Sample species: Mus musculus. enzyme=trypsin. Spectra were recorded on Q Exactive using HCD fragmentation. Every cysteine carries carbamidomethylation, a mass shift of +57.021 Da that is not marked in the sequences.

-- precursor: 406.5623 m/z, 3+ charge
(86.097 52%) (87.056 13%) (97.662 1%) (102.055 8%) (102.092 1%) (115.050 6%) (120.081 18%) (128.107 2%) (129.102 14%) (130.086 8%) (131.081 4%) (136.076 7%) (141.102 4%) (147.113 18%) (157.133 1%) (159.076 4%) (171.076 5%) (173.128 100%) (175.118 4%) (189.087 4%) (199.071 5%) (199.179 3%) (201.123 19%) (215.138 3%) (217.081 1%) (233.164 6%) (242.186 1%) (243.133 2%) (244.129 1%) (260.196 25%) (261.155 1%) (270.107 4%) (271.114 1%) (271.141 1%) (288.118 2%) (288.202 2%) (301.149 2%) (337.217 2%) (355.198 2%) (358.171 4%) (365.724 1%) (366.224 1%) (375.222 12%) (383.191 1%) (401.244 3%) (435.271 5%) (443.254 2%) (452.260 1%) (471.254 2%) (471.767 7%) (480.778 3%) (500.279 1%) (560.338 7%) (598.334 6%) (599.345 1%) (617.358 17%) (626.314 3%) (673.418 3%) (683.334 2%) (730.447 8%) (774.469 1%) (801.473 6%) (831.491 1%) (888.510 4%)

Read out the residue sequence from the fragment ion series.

With m/z 406.5623 and charge 3+, the precursor has a neutral mass of 1216.665 Da.

The y ladder begins at 19.018 (water plus a proton) and is read from the C-terminus:
y1 147.113: +128.095 = K
y2 260.196: +113.083 = L/I
y3 375.222: +115.026 = D
y(n) 617.358: +242.136 = a gap (could be E + L/I, or K + N, in either order)
y(n) 730.447: +113.089 = L/I
y(n) 801.473: +71.026 = A
y(n) 888.510: +87.037 = S
Spacing between the final y ion and MH+: 329.16 = a gap that this step does not resolve

What the steps support is (329.16 Da)SAL(242.136 Da)DLK; they leave the rest open. Any L could be I.

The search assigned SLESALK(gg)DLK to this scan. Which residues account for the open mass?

Gap 329.16 -> SLE (329.159)
Gap 242.136 -> K(gg) (242.138)
Whole peptide: calculated 1216.666 Da, measured 1216.665.

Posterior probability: 0.99
Fragment ions: a2 = 173.128; immonium L/I = 86.097; y2 = 260.196; b2 = 201.123; y1 = 147.113; y4 = 617.358; y1-18 = 129.102; y3 = 375.222; immonium E = 102.055; y5 = 730.447; y1-17 = 130.086; y6 = 801.473; internal ES-18 = 199.071; internal ES-28 = 189.087; internal SA = 159.076; internal K(gg)D = 358.171; internal SA-28 = 131.081; y7 = 888.510; internal ESA-18 = 270.107; internal LE-28 = 215.138; y6(2+) = 401.244; internal LK(gg)D = 471.254; internal ESA = 288.118; internal LE = 243.133; y8-18(2+) = 500.279; internal ES = 217.081; y2-18 = 242.186; y5(2+) = 365.724; y4-18 = 599.345